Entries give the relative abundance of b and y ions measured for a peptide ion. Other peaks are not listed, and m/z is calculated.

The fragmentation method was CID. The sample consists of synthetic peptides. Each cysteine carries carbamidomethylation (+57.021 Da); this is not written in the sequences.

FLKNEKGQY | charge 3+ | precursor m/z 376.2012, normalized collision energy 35
182.081 41 y1
252.152 2 b4^2+
261.160 24 b2
310.140 4 y2
316.674 8 b5^2+
367.161 16 y3
369.674 6 y6^2+
380.721 4 b6^2+
409.232 4 b7^2+
433.722 25 y7^2+
473.261 100 b8^2+
490.264 24 y8^2+
495.256 2 y4

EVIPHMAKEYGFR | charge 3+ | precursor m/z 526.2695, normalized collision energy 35
175.119 2 y1
229.118 5 b2
322.187 2 y2
342.202 3 b3
379.209 9 y3
400.208 3 y6^2+
435.727 6 y7^2+
501.247 12 y8^2+
518.268 28 b9^2+
542.272 9 y4
569.777 12 y9^2+
618.303 100 y10^2+
671.315 8 y5
674.845 37 y11^2+
701.845 2 b12^2+
724.379 2 y12^2+

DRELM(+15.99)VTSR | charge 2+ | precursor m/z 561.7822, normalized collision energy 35
272.135 20 b2
504.269 100 y8^2+
760.366 8 b6
851.429 16 y7

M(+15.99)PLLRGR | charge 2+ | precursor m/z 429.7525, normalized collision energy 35
175.119 20 y1
232.140 30 y2
245.095 17 b2
251.166 4 y4^2+
307.708 100 y5^2+
314.186 6 b5^2+
342.697 7 b6^2+
356.235 68 y6^2+
358.180 15 b3
388.242 15 y3
471.264 8 b4
501.326 31 y4
614.410 14 y5
627.365 12 b5
684.386 22 b6
711.462 15 y6

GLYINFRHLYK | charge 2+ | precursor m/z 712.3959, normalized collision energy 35
310.176 24 y2
334.176 17 b3
423.260 10 y3
432.248 2 y6^2+
447.260 3 b4
489.269 6 y7^2+
501.269 32 b8^2+
545.811 20 y8^2+
557.811 74 b9^2+
560.319 14 y4
561.303 4 b5
627.343 48 y9^2+
639.343 100 b10^2+
683.885 5 y10^2+
716.420 2 y5
863.489 18 y6
864.473 26 b7
977.532 43 y7
1001.532 26 b8
1090.616 13 y8
1114.616 61 b9
1253.679 5 y9
1277.679 14 b10

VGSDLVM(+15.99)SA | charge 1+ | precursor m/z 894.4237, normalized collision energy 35
324.122 9 y3
359.156 21 b4
423.191 30 y4
472.240 67 b5
536.275 16 y5
571.309 79 b6
651.302 7 y6
718.344 100 b7
738.334 19 y7
795.355 9 y8
805.376 53 b8

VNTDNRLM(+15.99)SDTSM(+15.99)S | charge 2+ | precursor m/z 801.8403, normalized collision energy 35
253.085 15 y2
340.117 14 y3
430.193 3 b4
441.165 28 y4
480.732 4 b8^2+
544.236 7 b5
556.192 11 y5
587.247 8 y10^2+
632.285 1 b11^2+
643.224 46 y6
644.761 11 y11^2+
675.801 16 b12^2+
695.285 58 y12^2+
700.337 69 b6
749.319 100 b13^2+
752.306 24 y13^2+
790.259 23 y7
813.421 26 b7
903.343 32 y8
960.457 73 b8
1047.489 35 b9
1059.445 7 y9
1162.516 49 b10
1173.487 9 y10
1263.563 47 b11
1288.514 11 y11
1350.595 30 b12
1389.562 7 y12